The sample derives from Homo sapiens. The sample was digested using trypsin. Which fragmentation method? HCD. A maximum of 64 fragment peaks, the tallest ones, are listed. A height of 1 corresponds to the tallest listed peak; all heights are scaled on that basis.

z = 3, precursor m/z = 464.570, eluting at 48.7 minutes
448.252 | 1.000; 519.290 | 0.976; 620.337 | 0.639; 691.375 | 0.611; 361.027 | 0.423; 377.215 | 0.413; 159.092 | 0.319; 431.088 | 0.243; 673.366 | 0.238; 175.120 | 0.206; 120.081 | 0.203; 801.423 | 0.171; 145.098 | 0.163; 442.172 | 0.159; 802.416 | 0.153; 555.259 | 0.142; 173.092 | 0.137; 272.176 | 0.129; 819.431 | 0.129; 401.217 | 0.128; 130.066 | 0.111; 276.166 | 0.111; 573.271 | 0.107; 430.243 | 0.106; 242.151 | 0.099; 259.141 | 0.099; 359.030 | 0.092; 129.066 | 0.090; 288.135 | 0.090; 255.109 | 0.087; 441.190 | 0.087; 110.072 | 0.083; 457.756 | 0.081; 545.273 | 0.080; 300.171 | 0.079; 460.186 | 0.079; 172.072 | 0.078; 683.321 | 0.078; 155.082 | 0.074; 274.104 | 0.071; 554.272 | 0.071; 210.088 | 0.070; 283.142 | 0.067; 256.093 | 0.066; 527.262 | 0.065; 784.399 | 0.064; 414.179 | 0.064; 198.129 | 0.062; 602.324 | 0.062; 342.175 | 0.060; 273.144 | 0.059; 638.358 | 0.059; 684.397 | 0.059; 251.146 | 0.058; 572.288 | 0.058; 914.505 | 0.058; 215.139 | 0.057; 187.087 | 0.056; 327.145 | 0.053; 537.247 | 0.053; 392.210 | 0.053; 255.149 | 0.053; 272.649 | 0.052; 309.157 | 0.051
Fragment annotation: internal AT-CO (145.098), internal AT-H2O (155.082), W immonium (159.092), internal AT (173.092), y1 (175.120), internal LQ (242.151), y5-H2O^2+ (251.146), b3-H2O (256.093), y2-NH3 (259.141), internal WL-CO (272.176), b3 (274.104), y2 (276.166), internal TW (288.135), internal WL (300.171), y3 (377.215), y8-H2O^2+ (401.217), y4-H2O (430.243), b4-H2O (442.172), y4 (448.252), y9-H2O^2+ (457.756), b4 (460.186), y5 (519.290), a5 (545.273), b5-H2O (555.259), b5 (573.271), y6-H2O (602.324), y6 (620.337), y7-H2O (673.366), b6-H2O (683.321), y7 (691.375), y8-H2O (801.423), y8 (819.431), y9-H2O (914.505)
Assignment: N[+0.9840]GTWLQATAATTR (prob. 99%)
Modified residues: deamidation on N1 | Protein's organism: Homo sapiens | Stretches of unproven order: N1-T3